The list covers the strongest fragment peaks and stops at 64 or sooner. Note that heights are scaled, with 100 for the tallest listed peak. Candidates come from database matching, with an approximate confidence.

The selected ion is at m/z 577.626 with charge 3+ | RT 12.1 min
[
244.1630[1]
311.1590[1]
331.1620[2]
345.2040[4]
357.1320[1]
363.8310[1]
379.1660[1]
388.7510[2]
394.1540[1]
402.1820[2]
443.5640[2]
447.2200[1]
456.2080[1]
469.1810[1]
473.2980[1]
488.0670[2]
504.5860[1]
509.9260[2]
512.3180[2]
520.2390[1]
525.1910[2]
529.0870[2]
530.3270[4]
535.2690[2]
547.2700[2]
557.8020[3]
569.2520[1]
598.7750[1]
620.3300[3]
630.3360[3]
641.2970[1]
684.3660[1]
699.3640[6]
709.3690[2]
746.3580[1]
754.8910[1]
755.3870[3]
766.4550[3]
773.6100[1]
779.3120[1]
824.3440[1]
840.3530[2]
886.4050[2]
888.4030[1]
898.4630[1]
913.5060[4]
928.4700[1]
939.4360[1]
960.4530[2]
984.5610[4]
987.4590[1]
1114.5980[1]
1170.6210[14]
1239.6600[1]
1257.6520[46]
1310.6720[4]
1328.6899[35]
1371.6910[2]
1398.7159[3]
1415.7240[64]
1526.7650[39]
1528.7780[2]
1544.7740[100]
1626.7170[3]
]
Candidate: SVESASGEAFHVGKTPK
Estimated probability: 99%
Theoretical neutral mass: 1729.8635 Da | Bond coverage: 9 of 16 | Residues the ladder does not order: S1-V2, G7-E8, A9-F10, H11-V12, G13-T15, P16-K17
Peak identities:
- 244.16: y2
- 456.21: b5-H2O
- 512.32: y5-H2O
- 530.33: y5
- 620.33: y12-H2O++
- 699.36: y14-H2O++
- 766.46: y7
- 984.56: y9
- 1170.62: y11
- 1257.65: y12
- 1310.67: y13-H2O
- 1328.69: y13
- 1415.72: y14
- 1526.77: y15-H2O
- 1544.77: y15

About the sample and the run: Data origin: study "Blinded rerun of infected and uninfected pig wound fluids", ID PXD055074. The sample derives from Sus scrofa domesticus. The sample: material: wound fluid from dressing; time: 24 hours post infection (day 1); extract: endogenous peptides (30 kDa filtrate). Proteins were proteolysed with trypsin. Spectra were acquired on timsTOF HT.